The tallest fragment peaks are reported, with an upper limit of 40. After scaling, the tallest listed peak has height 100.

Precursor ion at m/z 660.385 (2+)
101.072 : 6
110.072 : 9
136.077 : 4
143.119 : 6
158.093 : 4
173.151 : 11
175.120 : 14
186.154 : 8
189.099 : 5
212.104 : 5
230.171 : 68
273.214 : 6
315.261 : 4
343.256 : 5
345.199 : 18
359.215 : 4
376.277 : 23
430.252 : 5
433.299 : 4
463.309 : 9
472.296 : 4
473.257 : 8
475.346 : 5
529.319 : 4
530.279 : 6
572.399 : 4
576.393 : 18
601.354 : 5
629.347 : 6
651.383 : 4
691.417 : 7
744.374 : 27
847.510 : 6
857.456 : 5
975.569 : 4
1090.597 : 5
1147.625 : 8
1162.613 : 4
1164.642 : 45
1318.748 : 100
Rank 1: [TMT6plex]-DQGVDLSK[TMT6plex] [0.99]
Bonds covered: 7 of 7 | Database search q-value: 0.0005 | Source protein: Chaperone protein DnaK (dnaK, Q0K757) | Position in protein: 248-255 | Species: Cupriavidus necator | Order not shown by the fragments: none
Fragment ions: 376.277 -> y1, 463.309 -> y2, 576.393 -> y3, 691.417 -> y4, 847.510 -> y6, 975.569 -> y7, 345.199 -> b1, 473.257 -> b2, 530.279 -> b3, 629.347 -> b4, 744.374 -> b5, 857.456 -> b6, 601.354 -> a4, 651.383 -> precursor-H2O++, 101.072 -> immonium Q, 230.171 -> whole tag

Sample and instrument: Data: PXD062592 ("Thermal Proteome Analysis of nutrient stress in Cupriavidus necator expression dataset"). The sample is from Cupriavidus necator H16. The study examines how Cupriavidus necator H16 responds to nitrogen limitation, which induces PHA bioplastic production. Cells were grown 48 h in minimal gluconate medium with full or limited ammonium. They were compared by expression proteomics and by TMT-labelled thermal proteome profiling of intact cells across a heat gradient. Recorded for this sample: strain: H16; material: cells. Peptides were produced with trypsin as the protease. Instrument used: Q Exactive. The software merged each recognised isotope cluster into one peak at charge 1.